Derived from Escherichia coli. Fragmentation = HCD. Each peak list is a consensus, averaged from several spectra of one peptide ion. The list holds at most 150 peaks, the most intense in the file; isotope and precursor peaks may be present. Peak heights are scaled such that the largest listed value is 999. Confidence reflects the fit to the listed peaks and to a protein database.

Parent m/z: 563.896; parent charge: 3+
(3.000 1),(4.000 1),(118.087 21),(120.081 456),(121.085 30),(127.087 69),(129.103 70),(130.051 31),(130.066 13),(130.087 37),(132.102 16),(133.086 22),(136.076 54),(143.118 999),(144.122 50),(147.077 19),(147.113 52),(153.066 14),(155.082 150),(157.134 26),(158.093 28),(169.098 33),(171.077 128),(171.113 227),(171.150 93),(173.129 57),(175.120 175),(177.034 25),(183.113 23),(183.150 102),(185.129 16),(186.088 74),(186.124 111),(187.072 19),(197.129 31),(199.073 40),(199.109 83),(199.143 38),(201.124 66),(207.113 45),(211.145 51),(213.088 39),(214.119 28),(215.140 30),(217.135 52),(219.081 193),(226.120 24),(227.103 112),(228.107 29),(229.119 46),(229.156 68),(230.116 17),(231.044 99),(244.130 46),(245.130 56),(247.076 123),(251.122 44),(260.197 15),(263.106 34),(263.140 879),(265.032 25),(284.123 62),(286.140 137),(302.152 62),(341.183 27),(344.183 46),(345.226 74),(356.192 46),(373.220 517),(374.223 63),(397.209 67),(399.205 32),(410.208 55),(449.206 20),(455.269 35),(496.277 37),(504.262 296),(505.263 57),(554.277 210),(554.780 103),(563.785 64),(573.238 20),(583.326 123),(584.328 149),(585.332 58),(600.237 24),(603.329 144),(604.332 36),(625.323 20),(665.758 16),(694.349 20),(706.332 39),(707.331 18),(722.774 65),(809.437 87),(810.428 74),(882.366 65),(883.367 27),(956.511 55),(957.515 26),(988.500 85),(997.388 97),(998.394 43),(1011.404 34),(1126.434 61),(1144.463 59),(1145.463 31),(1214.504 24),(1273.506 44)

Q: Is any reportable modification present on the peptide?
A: The answer is yes: glutathionylation on C7.

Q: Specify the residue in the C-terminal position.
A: Arginine, R.

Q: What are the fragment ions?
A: y1 at 175.120 | y3 at 373.220 | y4 at 504.262 | y5 at 603.329 | y6 at 1011.404 | y7 at 1126.434 | y8 at 1273.506 | b2 at 171.113 | b3 at 286.140 | y1-NH3 at 158.093 | y3-NH3 at 356.192 | a2 at 143.118 | imm(F) at 120.081 | imm(F) isotope at 121.085 | a2 isotope at 144.122 | y3 isotope at 374.223 | y4 isotope at 505.263 | y5 isotope at 604.332

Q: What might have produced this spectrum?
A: GIDMFDC[Glutathione]VMPTR - almost certain

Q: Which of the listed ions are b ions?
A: b2 and b3.

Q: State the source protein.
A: Queuine tRNA-ribosyltransferase (tgt, P0A847), residues 259 to 270.